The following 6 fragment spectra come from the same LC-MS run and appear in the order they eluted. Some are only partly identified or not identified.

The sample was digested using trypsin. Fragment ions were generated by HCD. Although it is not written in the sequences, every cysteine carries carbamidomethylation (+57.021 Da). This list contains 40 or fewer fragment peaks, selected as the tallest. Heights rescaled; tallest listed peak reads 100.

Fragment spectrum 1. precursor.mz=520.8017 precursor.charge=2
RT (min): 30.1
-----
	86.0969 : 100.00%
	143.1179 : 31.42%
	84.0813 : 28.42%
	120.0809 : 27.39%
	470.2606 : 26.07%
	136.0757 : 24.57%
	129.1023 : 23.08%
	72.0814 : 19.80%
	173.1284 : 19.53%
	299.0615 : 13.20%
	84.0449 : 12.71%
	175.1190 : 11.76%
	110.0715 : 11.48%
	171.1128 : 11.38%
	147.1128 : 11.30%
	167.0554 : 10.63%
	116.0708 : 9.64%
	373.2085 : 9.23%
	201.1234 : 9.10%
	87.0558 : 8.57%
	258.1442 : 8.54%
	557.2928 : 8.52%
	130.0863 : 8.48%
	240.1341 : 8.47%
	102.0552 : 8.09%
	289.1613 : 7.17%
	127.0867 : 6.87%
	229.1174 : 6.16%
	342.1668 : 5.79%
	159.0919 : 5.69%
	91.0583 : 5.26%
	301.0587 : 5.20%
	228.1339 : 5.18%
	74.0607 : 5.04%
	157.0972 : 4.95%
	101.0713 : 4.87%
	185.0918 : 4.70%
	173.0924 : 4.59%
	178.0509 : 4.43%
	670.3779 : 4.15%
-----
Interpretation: GLSIISPPEK (very strong)
PTMs: none; Observed mass: 1039.589 Da; Specificity: one end was not made by the enzyme; Residues the ladder does not order: G1-L2, P8-E9
What each peak is:
| m/z | ion |
|---|---|
| 84.0449 | E-18 immonium |
| 84.0813 | K-17 immonium |
| 86.0969 | L/I immonium |
| 102.0552 | E immonium |
| 129.1023 | y1-18 |
| 130.0863 | y1-17 |
| 143.1179 | a2 |
| 147.1128 | y1 |
| 157.0972 | int. SP-28 |
| 171.1128 | b2 |
| 173.1284 | int. LS-28 |
| 185.0918 | int. SP |
| 201.1234 | int. LS |
| 240.1341 | b3-18 |
| 258.1442 | b3 |
| 373.2085 | y3 |
| 470.2606 | y4 |
| 557.2928 | y5 |
| 670.3779 | y6 |

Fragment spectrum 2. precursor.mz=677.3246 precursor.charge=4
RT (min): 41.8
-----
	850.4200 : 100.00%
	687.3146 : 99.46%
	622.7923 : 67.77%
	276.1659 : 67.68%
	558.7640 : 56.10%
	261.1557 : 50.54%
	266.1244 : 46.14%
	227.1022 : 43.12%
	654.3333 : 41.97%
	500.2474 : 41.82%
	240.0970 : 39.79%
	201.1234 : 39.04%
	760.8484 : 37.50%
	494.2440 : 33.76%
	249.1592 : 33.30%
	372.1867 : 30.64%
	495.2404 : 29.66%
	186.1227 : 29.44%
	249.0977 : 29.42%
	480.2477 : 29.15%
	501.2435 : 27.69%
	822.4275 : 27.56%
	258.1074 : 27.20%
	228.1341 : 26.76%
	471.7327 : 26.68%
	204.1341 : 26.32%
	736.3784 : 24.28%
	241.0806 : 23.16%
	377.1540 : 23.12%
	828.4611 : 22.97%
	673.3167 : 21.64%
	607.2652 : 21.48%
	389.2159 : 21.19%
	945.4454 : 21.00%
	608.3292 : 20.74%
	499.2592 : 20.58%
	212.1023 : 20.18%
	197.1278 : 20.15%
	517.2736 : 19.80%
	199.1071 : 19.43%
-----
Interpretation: [Formyl]-RFYLAGNHEQEFLQYQHQQGGK (strong)
PTMs: formylation on the N-terminus; Observed mass: 2705.269 Da; Residues the ladder does not order: R1-Y3, L4-G6, L13-Q14, Y15-Q16, G21-K22
What each peak is:
| m/z | ion |
|---|---|
| 186.1227 | y2-18 |
| 204.1341 | y2 |
| 240.0970 | int. EQ-18 |
| 258.1074 | int. EQ |
| 261.1557 | y3 |
| 266.1244 | int. QH |
| 372.1867 | y4-17 |
| 389.2159 | y4 |
| 494.2440 | b8^2 |
| 495.2404 | b3 |
| 500.2474 | y5-17 |
| 517.2736 | y5 |
| 558.7640 | b9^2 |
| 622.7923 | b10^2 |
| 654.3333 | y6 |
| 687.3146 | b11^2 |
| 736.3784 | b6 |
| 760.8484 | b12^2 |
| 822.4275 | a7 |
| 850.4200 | b7 |
| 945.4454 | y8 |

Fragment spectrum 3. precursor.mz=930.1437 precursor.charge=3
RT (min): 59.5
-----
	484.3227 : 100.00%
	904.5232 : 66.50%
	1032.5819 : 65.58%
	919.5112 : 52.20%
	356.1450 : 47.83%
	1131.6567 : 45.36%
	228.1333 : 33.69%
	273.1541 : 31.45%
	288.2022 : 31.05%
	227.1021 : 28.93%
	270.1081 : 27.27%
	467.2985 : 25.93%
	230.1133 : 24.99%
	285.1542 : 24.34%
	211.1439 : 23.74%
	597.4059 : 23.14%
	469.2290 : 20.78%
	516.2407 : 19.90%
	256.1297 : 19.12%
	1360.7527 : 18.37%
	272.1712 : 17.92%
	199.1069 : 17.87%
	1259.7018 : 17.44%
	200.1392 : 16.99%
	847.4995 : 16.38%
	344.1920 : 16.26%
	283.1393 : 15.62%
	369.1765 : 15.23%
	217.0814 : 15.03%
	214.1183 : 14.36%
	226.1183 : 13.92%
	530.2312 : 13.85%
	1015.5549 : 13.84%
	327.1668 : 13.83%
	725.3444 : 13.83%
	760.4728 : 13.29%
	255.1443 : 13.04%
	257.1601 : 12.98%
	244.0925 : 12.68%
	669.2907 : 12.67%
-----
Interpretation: TK[Carbamyl]AGDSTPEELANATQVQGSYLPIVR (moderate); or [Carbamyl]-TKAGDSTPEELANATQVQGSYLPIVR (very weak)
The site of the modification is ambiguous.
Observed mass: 2787.409 Da
What each peak is for the first candidate:
| m/z | ion |
|---|---|
| 199.1069 | int. TP |
| 200.1392 | int. QV-28 |
| 211.1439 | int. LP |
| 227.1021 | int. PE |
| 228.1333 | int. QV |
| 230.1133 | int. TQ |
| 244.0925 | int. AGD |
| 255.1443 | b2-18 |
| 256.1297 | b2-17 |
| 257.1601 | y2-17 |
| 273.1541 | b2 |
| 285.1542 | int. VQG |
| 327.1668 | b3-17 |
| 344.1920 | b3 |
| 356.1450 | int. PEE |
| 467.2985 | y4-17 |
| 469.2290 | int. PEEL |
| 484.3227 | y4 |
| 516.2407 | b5 |
| 530.2312 | b10^2 |
| 597.4059 | y5 |
| 760.4728 | y6 |
| 847.4995 | y7 |
| 904.5232 | y8 |
| 1015.5549 | y9-17 |
| 1032.5819 | y9 |
| 1131.6567 | y10 |
| 1259.7018 | y11 |
| 1360.7527 | y12 |

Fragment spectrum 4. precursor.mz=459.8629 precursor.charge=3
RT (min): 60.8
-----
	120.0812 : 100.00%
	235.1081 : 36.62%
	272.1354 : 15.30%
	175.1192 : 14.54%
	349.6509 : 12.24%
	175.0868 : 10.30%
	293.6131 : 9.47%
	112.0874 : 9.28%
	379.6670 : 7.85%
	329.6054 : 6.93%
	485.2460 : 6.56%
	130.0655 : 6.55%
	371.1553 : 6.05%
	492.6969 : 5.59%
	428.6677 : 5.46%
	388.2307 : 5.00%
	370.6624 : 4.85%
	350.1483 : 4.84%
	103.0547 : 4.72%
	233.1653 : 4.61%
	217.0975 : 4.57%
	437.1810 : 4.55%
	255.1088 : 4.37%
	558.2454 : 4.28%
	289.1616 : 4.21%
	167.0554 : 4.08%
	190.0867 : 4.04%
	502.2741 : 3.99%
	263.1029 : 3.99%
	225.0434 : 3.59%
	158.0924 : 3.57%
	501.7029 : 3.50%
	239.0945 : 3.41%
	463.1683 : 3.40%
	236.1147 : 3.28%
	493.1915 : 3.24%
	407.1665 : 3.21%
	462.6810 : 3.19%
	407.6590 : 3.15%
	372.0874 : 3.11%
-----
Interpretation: DFLEDAFNVNR with a calcium ion in place of two protons (+37.947 Da) (unlocalised) (strong)
Observed mass: 1376.567 Da
What each peak is:
| m/z | ion |
|---|---|
| 112.0874 | R-17 immonium |
| 120.0812 | F immonium |
| 158.0924 | y1-17 |
| 175.1192 | y1 |
| 235.1081 | a2 |
| 263.1029 | b2 |
| 272.1354 | y2-17 |
| 289.1616 | y2 |
| 372.0874 | int. D[Cation:Ca]AF |
| 388.2307 | y3 |
| 428.6677 | y7-17^2 |
| 437.1810 | y7^2 |
| 485.2460 | y4-17 |
| 492.6969 | y8-18^2 |
| 493.1915 | y8-17^2 |
| 501.7029 | y8^2 |
| 502.2741 | y4 |
| 558.2454 | y9^2 |

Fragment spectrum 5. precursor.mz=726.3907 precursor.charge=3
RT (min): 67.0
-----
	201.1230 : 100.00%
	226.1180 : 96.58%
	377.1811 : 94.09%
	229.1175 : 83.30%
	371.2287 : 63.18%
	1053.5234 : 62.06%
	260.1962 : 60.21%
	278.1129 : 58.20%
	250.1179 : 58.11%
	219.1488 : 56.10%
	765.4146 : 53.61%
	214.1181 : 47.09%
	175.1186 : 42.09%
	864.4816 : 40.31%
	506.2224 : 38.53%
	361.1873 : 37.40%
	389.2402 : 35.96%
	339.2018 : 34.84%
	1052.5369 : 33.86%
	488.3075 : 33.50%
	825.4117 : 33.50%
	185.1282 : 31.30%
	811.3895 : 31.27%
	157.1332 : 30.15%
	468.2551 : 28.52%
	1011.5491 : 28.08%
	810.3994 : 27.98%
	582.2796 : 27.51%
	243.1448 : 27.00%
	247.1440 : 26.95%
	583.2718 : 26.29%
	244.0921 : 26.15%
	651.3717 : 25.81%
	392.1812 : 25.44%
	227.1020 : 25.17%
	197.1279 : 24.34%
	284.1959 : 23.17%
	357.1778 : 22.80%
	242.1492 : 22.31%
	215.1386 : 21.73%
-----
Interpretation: KNPQLQ[Deamidated]DLDIFVNYVEIK (moderate); or KNPQ[Deamidated]LQDLDIFVNYVEIK (very weak)
The site of the modification is ambiguous.
Observed mass: 2176.150 Da
What each peak is for the first candidate:
| m/z | ion |
|---|---|
| 226.1180 | b2-17 |
| 243.1448 | b2 |
| 260.1962 | y2 |
| 339.2018 | int. PQL |
| 361.1873 | int. FVN |
| 371.2287 | y3-18 |
| 377.1811 | int. VNY |
| 389.2402 | y3 |
| 392.1812 | int. YVE |
| 468.2551 | b4 |
| 488.3075 | y4 |
| 506.2224 | int. NYVE |
| 583.2718 | int. PQLQ[Deamidated]D |
| 651.3717 | y5 |
| 765.4146 | y6 |
| 825.4117 | b7 |
| 864.4816 | y7 |
| 1011.5491 | y8 |
| 1053.5234 | b9 |

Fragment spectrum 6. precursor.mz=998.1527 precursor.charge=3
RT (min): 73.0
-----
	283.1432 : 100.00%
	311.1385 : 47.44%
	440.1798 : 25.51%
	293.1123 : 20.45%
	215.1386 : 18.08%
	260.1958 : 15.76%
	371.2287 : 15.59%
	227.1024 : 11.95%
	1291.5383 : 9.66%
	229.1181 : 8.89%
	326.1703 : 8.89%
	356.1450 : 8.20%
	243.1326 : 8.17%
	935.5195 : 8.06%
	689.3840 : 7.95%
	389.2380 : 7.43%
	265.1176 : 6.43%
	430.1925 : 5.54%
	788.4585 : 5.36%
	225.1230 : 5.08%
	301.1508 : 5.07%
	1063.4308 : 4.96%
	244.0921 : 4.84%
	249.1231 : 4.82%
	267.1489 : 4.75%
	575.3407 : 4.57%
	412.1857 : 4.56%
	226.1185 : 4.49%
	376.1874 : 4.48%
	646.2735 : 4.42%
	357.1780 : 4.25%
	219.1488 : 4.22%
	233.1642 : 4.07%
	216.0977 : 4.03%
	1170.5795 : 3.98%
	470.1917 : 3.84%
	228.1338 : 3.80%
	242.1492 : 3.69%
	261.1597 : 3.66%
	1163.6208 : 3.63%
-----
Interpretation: FYEITPEENSQLQDLDIFVNSVEIK with a sodium ion in place of a proton (+21.982 Da) (unlocalised) (weak)
Observed mass: 2991.436 Da
What each peak is:
| m/z | ion |
|---|---|
| 215.1386 | int. IT |
| 216.0977 | int. SQ |
| 225.1230 | int. EI-18 |
| 227.1024 | int. PE |
| 229.1181 | int. LD |
| 233.1642 | int. IF-28 |
| 242.1492 | int. QL |
| 243.1326 | int. EI |
| 244.0921 | int. EN |
| 260.1958 | y2 |
| 261.1597 | int. IF |
| 265.1176 | int. YE-28 |
| 283.1432 | a2 |
| 293.1123 | int. YE |
| 301.1508 | int. VNS |
| 311.1385 | b2 |
| 356.1450 | int. PEE |
| 371.2287 | y3-18 |
| 376.1874 | int. DIF |
| 389.2380 | y3 |
| 412.1857 | a3 |
| 430.1925 | int. NSVE |
| 440.1798 | b3 |
| 575.3407 | y5 |
| 689.3840 | y6 |
| 788.4585 | y7 |
| 935.5195 | y8 |
| 1163.6208 | y10 |